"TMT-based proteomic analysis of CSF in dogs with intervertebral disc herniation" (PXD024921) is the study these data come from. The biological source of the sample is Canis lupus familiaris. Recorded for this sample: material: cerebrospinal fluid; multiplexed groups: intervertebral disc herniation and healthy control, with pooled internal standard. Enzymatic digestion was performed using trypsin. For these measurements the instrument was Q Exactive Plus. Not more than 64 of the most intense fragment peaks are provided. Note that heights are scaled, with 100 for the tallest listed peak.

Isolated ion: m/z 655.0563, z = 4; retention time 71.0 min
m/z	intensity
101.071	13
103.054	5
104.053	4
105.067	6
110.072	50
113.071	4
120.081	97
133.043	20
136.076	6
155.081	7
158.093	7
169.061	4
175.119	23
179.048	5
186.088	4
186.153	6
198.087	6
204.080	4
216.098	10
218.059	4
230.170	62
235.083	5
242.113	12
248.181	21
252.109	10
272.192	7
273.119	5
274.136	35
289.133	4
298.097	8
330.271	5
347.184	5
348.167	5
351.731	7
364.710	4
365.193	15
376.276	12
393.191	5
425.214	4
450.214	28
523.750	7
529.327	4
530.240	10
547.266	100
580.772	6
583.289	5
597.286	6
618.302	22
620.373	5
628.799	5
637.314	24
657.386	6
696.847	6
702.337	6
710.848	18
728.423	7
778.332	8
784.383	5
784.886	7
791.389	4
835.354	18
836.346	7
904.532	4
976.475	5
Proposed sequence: INHC(+57.02)EFDK(+229.16)FFSQGC(+57.02)APGSMR
How sure: 0.99
Next best: none close
Modified residues: carbamidomethylation on C4, a TMT 6/10/11-plex tag on K8 and carbamidomethylation on C14; Monoisotopic mass: 2616.1875 Da; Error: +3.3 ppm; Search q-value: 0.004; Observed mass: 2616.196 Da; Residues whose order the peaks leave open: I1-H3, C4-K8, S11-Q12, S18-M19
Marked peaks:
101.071	13	imm Q
103.054	5	n/a
104.053	4	imm M
105.067	6	n/a
110.072	50	imm H
113.071	4	n/a
120.081	97	imm F
133.043	20	imm C(cam)
136.076	6	n/a
155.081	7	int. PG
158.093	7	y1-NH3
169.061	4	n/a
175.119	23	y1
179.048	5	n/a
186.088	4	int. QG
186.153	6	n/a
198.087	6	int. SQ-H2O
204.080	4	n/a
216.098	10	int. SQ
218.059	4	int. GC(+57.02)
230.170	62	cleaved tag
235.083	5	n/a
242.113	12	int. PGS
248.181	21	n/a
252.109	10	int. NH
272.192	7	n/a
273.119	5	int. SQG
274.136	35	y5^2+
289.133	4	y2-NH3
298.097	8	int. HC(+57.02)
330.271	5	n/a
347.184	5	b3-H2O
348.167	5	b3-NH3
351.731	7	n/a
364.710	4	n/a
365.193	15	b3
376.276	12	n/a
393.191	5	y3
425.214	4	b8^3+
450.214	28	y4
523.750	7	n/a
529.327	4	n/a
530.240	10	y5-NH3
547.266	100	y5
580.772	6	n/a
583.289	5	n/a
597.286	6	n/a
618.302	22	y6
620.373	5	n/a
628.799	5	b8-NH3^2+
637.314	24	b8^2+
657.386	6	n/a
696.847	6	n/a
702.337	6	b9-NH3^2+
710.848	18	b9^2+
728.423	7	n/a
778.332	8	y7
784.383	5	b10^2+
784.886	7	b10^2+ 13C
791.389	4	n/a
835.354	18	y8
836.346	7	n/a
904.532	4	n/a
976.475	5	n/a